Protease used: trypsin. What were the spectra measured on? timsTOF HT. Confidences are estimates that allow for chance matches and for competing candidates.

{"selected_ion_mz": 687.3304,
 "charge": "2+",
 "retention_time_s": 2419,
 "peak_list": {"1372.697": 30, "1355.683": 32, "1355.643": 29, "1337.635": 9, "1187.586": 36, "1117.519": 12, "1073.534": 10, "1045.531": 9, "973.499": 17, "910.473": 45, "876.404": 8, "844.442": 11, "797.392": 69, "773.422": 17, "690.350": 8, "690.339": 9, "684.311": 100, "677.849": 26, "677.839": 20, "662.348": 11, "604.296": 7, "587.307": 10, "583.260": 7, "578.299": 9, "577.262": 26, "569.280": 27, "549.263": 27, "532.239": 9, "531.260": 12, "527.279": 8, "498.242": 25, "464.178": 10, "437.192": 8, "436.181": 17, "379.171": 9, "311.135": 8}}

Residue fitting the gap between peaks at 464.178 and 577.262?
Taking the difference yields 113.084, in agreement with leucine or isoleucine (L/I), residue mass 113.084.

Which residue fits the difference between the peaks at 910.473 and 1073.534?
Delta = 163.061; match: tyrosine (Y) (residue mass 163.063).

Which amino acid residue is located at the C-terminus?
That is arginine (R).

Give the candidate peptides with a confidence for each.
GEGGYLIN(deam)AHGER
Estimated confidence: firm

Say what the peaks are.
a5 at 436.181 | b5 at 464.178 | y4 at 498.242 | a6 at 549.263 | y5 at 569.280 | b6 at 577.262 | a7 at 662.348 | y6 at 684.311 | b7 at 690.350 | y7 at 797.392 | b9 at 876.404 | y8 at 910.473 | y9 at 1073.534 | y11 at 1187.586

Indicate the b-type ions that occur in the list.
b5, b6, b7 and b9.

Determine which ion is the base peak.
m/z 684.311 is assigned as y6, that is, the last 6 residues (NAHGER), charge 1+.

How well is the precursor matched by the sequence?
The theoretical value, m/z 687.3258, yields a relative error of +6.6 ppm.